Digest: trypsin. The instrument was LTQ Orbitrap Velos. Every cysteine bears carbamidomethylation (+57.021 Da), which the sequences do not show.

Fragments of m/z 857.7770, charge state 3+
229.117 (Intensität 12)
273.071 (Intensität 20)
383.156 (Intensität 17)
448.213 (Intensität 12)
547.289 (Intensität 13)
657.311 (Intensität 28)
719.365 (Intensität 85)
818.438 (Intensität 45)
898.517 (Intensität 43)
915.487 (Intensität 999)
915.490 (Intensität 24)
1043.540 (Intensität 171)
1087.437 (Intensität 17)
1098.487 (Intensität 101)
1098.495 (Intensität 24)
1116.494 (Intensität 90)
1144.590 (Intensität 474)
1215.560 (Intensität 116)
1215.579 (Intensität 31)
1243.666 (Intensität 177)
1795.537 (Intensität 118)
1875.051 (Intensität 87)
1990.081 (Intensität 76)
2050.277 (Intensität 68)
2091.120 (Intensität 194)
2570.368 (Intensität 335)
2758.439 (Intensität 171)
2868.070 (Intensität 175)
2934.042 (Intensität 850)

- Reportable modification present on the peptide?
  None to report.

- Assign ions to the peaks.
  229.117 b2, 448.213 y4, 547.289 y5, 657.311 b6, 719.365 y7, 818.438 y8, 915.490 y9, 1043.540 y10, 1098.495 b11-H2O, 1116.494 b11, 1144.590 y11, 1215.579 b12, 1243.666 y12

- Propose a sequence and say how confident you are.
  VEADEIATASEVLVTQPVTAVGESR
Confidence: secure, 99%
Alternatives: -

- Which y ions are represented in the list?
  y4, y5, y7, y8, y9, y10, y11 and y12.

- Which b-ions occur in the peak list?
  b2, b6, b11 and b12.

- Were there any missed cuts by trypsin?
  No site was missed.

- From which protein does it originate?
  SAP domain-containing protein (LOC112286216, A9SKT2), residues 169 to 193.